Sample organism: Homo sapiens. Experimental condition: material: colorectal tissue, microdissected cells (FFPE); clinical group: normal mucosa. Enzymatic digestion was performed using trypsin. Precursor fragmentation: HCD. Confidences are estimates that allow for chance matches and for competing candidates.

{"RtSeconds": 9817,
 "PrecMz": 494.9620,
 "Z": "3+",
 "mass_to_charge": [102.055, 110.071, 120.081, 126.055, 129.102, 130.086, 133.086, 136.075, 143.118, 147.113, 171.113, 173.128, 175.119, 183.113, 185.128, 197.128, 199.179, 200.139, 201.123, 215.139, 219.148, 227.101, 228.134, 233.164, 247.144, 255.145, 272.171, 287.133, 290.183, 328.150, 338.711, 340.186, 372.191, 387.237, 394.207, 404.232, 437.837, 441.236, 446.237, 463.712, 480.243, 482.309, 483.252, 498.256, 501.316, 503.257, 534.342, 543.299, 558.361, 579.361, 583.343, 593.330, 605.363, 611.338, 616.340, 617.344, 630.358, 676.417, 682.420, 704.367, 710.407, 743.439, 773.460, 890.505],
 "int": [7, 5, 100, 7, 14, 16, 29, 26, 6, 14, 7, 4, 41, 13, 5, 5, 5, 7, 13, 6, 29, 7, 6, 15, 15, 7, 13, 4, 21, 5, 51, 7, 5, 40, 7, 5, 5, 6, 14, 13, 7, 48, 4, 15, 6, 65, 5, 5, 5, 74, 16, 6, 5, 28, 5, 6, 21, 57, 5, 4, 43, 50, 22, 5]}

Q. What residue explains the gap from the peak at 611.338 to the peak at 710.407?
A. The interval measures 99.069 and matches valine (V), residue mass 99.068.

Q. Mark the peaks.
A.
102.055	Imm-E
171.113	a(2)
175.119	y(1)
197.128	internal VP
227.101	internal PE
255.145	y(2)-NH3
272.171	y(2)
290.183	y(5)++
328.150	b(3)
338.711	y(6)++
340.186	internal PEL
387.237	y(7)++
441.236	b(4)
480.243	b(5)-H2O
482.309	y(4)
498.256	b(5)
579.361	y(5)
583.343	a(6)
593.330	b(6)-H2O
611.338	b(6)
676.417	y(6)
710.407	b(7)
773.460	y(7)

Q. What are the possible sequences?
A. TPELGIVPPPPIPR (confidence 0.99)

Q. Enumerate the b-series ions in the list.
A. b3, b4, b5, b6 and b7.